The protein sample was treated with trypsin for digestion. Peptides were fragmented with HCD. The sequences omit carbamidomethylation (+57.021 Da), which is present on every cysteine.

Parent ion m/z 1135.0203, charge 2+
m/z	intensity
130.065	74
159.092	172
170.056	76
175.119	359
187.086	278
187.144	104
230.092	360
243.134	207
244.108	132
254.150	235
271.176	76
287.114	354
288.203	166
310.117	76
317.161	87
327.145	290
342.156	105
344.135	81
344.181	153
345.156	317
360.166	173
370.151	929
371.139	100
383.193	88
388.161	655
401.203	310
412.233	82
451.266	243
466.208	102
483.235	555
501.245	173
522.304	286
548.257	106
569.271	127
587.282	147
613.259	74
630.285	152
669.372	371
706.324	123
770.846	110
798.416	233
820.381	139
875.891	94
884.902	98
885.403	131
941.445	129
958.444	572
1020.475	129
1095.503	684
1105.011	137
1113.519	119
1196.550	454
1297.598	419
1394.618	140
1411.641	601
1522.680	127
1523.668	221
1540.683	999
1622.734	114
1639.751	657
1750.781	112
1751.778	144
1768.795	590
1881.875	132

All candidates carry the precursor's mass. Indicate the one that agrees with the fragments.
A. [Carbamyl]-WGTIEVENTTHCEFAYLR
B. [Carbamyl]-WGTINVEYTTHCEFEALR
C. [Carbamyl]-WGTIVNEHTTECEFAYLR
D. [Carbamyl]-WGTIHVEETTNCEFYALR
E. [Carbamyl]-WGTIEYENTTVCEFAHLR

A, sequence [Carbamyl]-WGTIEVENTTHCEFAYLR.

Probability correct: 99%
Labelled peaks: imm W (159.092), y1 (175.119), b1 (230.092), internal IE (243.134), y2-NH3 (271.176), b2 (287.114), y2 (288.203), internal TIE (344.181), a3 (360.166), b3-H2O (370.151), b3 (388.161), internal GTIE (401.203), y3 (451.266), b4-H2O (483.235), b4 (501.245), y4 (522.304), b5 (630.285), y5 (669.372), y11++ (706.324), y12++ (770.846), y6 (798.416), y13++ (820.381), y14-H2O++ (875.891), y14++ (884.902), y14++ M+1 (885.403), y15++ (941.445), y7 (958.444), y17++ (1020.475), y8 (1095.503), y9 (1196.550), y10 (1297.598), y11-NH3 (1394.618), y11 (1411.641), y12-H2O (1522.680), y12-NH3 (1523.668), y12 (1540.683), y13-NH3 (1622.734), y13 (1639.751), y14-H2O (1750.781), y14-NH3 (1751.778), y14 (1768.795), y15 (1881.875)